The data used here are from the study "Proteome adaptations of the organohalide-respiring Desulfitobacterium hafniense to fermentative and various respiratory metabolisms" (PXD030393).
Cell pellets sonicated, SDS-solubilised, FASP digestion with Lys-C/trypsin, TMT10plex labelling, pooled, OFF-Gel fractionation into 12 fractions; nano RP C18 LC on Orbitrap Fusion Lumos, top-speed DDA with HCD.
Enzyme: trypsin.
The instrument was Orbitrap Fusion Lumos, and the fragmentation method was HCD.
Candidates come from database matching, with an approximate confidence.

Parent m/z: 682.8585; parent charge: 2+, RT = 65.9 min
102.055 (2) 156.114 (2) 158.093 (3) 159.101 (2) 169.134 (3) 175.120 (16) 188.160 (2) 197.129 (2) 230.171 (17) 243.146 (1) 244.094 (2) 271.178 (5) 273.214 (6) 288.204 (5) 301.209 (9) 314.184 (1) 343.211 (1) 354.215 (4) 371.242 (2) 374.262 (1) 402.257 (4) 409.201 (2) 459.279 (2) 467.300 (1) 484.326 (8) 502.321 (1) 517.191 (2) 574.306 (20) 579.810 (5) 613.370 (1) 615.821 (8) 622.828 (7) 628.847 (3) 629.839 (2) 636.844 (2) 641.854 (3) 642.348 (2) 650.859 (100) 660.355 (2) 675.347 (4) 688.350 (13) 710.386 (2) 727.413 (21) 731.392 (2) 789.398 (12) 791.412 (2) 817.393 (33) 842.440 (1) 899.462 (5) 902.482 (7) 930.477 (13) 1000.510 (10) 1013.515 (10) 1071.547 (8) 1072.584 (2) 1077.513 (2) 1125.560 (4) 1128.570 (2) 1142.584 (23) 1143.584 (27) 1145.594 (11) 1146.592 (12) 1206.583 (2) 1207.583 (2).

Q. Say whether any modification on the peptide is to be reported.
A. Yes. On the peptide: a TMT 6/10/11-plex tag on the N-terminus and oxidation on M8.

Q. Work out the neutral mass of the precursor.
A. Take the m/z, subtract 1.00728, multiply what remains by 2, and you get 1363.702 Da.

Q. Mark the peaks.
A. 650.859 is p-64(2+); 817.393 is b6; 727.413 is y6-64; 574.306 is b4; 230.171 is whole tag; 175.120 is y1; 688.350 is b5; 930.477 is b7; 789.398 is a6; 1013.515 is b8-64; 1000.510 is y9-64; 301.209 is b1; 484.326 is y4-64; 902.482 is a7; 273.214 is a1; 899.462 is y8-64; 288.204 is y2; 271.178 is y2-17; 402.257 is b2; 158.093 is y1-17; 660.355 is a5; 459.279 is b3; 371.242 is y3-64; 791.412 is y6; 102.055 is imm(E); 1077.513 is b8; 613.370 is y5-64; 374.262 is a2; 842.440 is y7-64

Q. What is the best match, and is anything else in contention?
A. [TMT6plex]-ATGDNELM[Oxidation]IR, confident

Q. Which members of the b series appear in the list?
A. b1, b2, b3, b4, b5, b6, b7 and b8.